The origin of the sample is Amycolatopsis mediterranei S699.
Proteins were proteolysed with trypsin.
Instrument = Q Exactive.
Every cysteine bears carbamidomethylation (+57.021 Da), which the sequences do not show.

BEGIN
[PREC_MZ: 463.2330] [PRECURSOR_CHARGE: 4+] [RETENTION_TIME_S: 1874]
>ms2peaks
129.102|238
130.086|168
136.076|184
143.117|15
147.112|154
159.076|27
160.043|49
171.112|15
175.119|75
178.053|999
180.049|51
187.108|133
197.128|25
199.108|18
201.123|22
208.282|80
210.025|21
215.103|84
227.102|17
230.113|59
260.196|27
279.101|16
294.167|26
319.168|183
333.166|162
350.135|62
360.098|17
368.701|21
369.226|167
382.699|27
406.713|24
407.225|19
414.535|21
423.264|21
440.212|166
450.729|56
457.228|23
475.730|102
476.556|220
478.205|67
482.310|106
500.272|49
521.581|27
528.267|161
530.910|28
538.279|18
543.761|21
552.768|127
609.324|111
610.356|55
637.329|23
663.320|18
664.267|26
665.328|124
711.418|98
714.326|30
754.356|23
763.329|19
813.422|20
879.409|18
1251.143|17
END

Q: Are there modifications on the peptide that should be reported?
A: No, nothing to report.

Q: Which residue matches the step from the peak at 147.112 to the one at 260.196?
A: Observed 113.084, residue mass 113.084, matched to leucine or isoleucine (L/I).

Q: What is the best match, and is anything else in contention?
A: RHYAHVDAPGHADYIK
Estimated confidence: high, 99%

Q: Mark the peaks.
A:
* 129.102 = y1-H2O
* 130.086 = y1-NH3
* 136.076 = imm. Y
* 147.112 = y1
* 187.108 = internal VD-CO
* 215.103 = internal VD
* 260.196 = y2
* 294.167 = b2
* 333.166 = b5^2
* 350.135 = internal ADY
* 382.699 = b6^2
* 414.535 = b11^3
* 423.264 = y3
* 440.212 = b7^2
* 450.729 = y8^2
* 457.228 = b3
* 475.730 = b8^2
* 476.556 = b13^3
* 478.205 = internal PGHAD
* 500.272 = a4
* 528.267 = b4
* 530.910 = b14^3
* 538.279 = y4
* 543.761 = y10^2
* 552.768 = b10^2
* 609.324 = y5
* 637.329 = a5
* 665.328 = b5
* 714.326 = b13^2
* 879.409 = b7